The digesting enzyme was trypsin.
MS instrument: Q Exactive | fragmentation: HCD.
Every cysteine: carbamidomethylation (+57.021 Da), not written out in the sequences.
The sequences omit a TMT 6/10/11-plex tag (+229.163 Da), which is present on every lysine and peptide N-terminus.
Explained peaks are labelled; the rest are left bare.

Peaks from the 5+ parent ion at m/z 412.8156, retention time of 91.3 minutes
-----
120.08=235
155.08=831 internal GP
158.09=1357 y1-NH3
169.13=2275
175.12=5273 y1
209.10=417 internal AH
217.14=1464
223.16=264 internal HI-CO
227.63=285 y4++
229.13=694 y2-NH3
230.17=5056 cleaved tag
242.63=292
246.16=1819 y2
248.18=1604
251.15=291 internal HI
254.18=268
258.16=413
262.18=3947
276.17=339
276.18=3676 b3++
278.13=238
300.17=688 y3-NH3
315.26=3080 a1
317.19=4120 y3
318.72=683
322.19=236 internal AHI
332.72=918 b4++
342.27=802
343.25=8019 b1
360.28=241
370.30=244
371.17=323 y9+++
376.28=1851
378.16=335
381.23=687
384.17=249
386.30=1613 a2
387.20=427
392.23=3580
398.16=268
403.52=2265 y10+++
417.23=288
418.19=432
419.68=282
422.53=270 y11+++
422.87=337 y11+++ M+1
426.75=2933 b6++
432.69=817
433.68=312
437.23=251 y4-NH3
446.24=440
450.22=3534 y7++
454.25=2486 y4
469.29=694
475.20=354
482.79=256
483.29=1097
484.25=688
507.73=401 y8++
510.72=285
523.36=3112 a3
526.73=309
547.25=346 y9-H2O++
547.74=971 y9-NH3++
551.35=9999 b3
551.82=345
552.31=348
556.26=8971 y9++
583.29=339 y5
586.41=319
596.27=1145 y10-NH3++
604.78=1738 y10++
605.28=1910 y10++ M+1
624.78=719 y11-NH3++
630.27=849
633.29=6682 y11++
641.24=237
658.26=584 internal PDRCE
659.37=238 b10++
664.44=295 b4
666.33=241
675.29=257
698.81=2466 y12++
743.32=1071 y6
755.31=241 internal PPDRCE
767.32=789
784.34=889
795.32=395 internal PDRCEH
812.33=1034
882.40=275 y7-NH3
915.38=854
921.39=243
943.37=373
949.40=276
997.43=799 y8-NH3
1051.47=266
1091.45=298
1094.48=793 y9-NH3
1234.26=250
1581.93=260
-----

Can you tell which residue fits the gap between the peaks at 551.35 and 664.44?
A difference of 113.09 is observed; it matches leucine or isoleucine (L/I), residue mass 113.08.

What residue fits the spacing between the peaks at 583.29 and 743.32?
A gap of 160.03 fits cysteine (C) with carbamidomethylation, residue mass 160.03.

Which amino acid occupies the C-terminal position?
Arginine [R].

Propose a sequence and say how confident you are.
IAHIMGPPDRCEHAAR (0.99)

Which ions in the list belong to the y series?
y1, y2, y3, y4, y5, y6, y7, y8, y9, y10, y11 and y12.

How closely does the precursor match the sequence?
The m/z should be 412.8154 in theory, so the error is +0.5 ppm.

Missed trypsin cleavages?
1, C-terminal to R10.

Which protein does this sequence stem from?
Far upstream element-binding protein 2 (KHSRP, Q92945), residues 369 to 384.